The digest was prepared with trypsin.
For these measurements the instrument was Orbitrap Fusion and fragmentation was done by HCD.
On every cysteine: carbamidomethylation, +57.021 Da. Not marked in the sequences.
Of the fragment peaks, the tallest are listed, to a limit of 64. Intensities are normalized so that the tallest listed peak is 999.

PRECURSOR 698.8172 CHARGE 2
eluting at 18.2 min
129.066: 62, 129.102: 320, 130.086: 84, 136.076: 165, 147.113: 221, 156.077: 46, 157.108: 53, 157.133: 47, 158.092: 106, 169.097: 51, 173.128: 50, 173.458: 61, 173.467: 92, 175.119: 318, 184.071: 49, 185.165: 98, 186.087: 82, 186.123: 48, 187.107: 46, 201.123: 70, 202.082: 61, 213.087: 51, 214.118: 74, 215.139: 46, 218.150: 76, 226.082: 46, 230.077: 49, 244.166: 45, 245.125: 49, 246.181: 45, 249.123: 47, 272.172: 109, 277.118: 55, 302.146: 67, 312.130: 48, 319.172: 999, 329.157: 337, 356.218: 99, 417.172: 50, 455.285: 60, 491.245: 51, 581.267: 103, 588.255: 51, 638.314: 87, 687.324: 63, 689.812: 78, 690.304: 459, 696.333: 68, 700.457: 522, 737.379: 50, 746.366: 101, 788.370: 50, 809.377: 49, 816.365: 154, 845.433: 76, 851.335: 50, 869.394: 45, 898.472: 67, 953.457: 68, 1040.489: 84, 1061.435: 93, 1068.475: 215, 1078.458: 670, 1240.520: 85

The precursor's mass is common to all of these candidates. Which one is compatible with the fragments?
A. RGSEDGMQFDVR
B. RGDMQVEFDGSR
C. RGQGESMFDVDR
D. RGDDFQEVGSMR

RGDMQVEFDGSR, listed as B. The number of matched b and y ions is 2 for A, 11 for B, 3 for C and 5 for D.

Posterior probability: 0.99
Peak labels: 319.172 -> y3; 1078.458 -> b9; 690.304 -> precursor-NH3++; 329.157 -> b3; 175.119 -> y1; 1068.475 -> y9; 816.365 -> b7; 158.092 -> y1-NH3; 581.267 -> y5; 1061.435 -> b9-NH3; 1240.520 -> y11; 689.812 -> precursor-H2O++; 302.146 -> y3-NH3; 687.324 -> b6; 277.118 -> int(EF); 157.108 -> y1-H2O; 588.255 -> b5; 788.370 -> a7; 417.172 -> y4-NH3; 245.125 -> y2-NH3; 809.377 -> y7; 312.130 -> b3-NH3; 249.123 -> int(EF-CO)